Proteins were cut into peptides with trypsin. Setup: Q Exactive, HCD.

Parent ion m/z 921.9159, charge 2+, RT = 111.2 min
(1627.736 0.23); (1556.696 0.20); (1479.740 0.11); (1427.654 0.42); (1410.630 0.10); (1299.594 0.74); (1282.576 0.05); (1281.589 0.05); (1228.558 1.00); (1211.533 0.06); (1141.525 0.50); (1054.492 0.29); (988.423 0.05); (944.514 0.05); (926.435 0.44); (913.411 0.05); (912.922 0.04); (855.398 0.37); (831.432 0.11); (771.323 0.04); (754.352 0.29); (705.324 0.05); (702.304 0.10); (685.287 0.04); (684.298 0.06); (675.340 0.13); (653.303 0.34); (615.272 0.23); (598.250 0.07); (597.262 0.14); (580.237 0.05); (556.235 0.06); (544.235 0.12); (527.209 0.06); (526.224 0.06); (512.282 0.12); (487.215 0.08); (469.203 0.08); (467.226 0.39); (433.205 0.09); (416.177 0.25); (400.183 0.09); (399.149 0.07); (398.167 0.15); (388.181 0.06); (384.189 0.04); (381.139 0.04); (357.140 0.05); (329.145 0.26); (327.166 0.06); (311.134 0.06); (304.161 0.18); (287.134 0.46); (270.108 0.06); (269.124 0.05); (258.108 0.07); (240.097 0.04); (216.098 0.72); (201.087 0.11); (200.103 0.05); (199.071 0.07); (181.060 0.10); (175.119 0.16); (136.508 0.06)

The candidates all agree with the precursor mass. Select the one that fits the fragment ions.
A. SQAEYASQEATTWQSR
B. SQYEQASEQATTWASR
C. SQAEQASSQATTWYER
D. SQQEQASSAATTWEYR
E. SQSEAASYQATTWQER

C, i.e. SQAEQASSQATTWYER. Matched b and y ions per candidate: 7 for A, 3 for B, 21 for C, 9 for D and 4 for E.

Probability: 99%
Fragment ions: 175.119 (y1); 199.071 (b2-NH3); 200.103 (int(QA)); 201.087 (int(AE)); 216.098 (b2); 240.097 (int(EQ-H2O)); 258.108 (int(EQ)); 269.124 (b3-H2O); 270.108 (b3-NH3); 287.134 (b3); 304.161 (y2); 311.134 (int(QAE-H2O)); 329.145 (int(QAE)); 388.181 (a4); 398.167 (b4-H2O); 399.149 (b4-NH3); 400.183 (int(AEQA)); 416.177 (b4); 467.226 (y3); 526.224 (b5-H2O); 527.209 (b5-NH3); 544.235 (b5); 580.237 (int(TWYE)); 597.262 (b6-H2O); 598.250 (b6-NH3); 615.272 (b6); 653.303 (y4); 684.298 (b7-H2O); 702.304 (b7); 705.324 (y12-H2O++); 754.352 (y5); 771.323 (b8-H2O); 855.398 (y6); 926.435 (y7); 988.423 (b10); 1054.492 (y8); 1141.525 (y9); 1211.533 (y10-NH3); 1228.558 (y10); 1281.589 (y11-H2O); 1282.576 (y11-NH3); 1299.594 (y11); 1410.630 (y12-NH3); 1427.654 (y12); 1556.696 (y13); 1627.736 (y14)